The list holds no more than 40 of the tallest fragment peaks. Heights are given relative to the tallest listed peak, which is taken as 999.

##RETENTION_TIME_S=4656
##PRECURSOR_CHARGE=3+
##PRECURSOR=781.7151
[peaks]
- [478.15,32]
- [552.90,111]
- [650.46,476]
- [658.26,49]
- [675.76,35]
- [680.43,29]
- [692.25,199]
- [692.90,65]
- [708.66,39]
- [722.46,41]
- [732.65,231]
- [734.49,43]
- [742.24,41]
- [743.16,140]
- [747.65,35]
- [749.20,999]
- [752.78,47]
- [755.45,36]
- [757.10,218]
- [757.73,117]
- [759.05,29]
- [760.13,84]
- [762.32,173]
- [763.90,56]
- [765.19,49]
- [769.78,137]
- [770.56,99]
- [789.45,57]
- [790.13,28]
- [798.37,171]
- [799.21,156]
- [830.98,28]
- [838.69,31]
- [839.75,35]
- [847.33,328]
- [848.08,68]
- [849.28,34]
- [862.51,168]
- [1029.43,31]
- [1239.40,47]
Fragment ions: 478.15 -> y(4), 765.19 -> y(7), 862.51 -> y(8), 1029.43 -> y(9), 1239.40 -> y(11), 847.33 -> y(13)++, 650.46 -> b(4), 552.90 -> b(6)++, 692.25 -> b(9)-H3PO4++, 732.65 -> b(9)-H2O++, 749.20 -> prec-H3PO4+++
Leading candidate: (+229.16)-SMSDPK(+229.16)PLS(+79.97)PTADESSR
Chance of being right: 90%
PTMs: a TMT 6/10/11-plex tag on the N-terminus, a TMT 6/10/11-plex tag on K6 and phosphorylation on S9
Calculated monoisotopic mass: 2342.1231 Da
Share of listed intensity explained: 56%
Protein: Protein piccolo (Pclo, Q9QYX7)
Organism: Mus musculus
Order not shown by the fragments: S1-D4, P5-K6, P7-L8, T11-D13, E14-R17

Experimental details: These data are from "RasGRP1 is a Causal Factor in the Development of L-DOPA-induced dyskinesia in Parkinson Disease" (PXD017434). The sample was prepared from Mus musculus. Sample details: material: striatum; treatment: L-DOPA; extract: phosphopeptide enrichment (Fe-NTA). Protease used: trypsin. Spectra were recorded on Orbitrap Fusion using CID fragmentation. Fragment m/z values are accurate only to about 0.5.